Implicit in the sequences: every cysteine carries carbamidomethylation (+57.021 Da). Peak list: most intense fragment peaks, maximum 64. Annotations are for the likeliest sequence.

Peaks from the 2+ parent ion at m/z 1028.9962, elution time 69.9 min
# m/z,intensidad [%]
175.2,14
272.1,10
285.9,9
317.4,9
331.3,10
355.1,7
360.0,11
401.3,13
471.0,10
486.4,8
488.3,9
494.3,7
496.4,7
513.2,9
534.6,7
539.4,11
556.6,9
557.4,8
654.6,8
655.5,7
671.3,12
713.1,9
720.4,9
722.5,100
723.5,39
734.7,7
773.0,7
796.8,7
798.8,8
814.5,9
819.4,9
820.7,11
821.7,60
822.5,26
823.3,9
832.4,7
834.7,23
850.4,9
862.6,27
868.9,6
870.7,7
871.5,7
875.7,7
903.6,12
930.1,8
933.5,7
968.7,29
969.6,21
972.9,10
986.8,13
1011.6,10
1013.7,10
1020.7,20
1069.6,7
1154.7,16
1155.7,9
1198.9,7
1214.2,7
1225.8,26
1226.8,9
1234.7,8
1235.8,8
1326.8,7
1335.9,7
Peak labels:
175.2 → y1
317.4 → b4
488.3 → y4
722.5 → y6
723.5 → y6 M+1
814.5 → b9-H2O
820.7 → y14++
821.7 → y7
822.5 → y7 M+1
832.4 → b9
903.6 → b10
968.7 → y8
969.6 → y8 M+1
1154.7 → y9
1155.7 → y9 M+1
1225.8 → y10
1226.8 → y10 M+1
1335.9 → b13
Shortlist:
  ASGTTADDLAWFVPHQANR	0.99
PTMs: none | Molecular formula: C90H133N27O29 | Mass error: +0.8 ppm | Matched intensity: 49% | Bond coverage: 9 of 18 | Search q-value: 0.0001

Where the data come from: Taxon: Methylorubrum extorquens PA1. Sample details: strain: PA1; material: bacterial cells. Proteins were cut into peptides with trypsin. MS2 spectra: HCD, acquired on Orbitrap Fusion. MS2 resolution: low (0.5 m/z tolerance).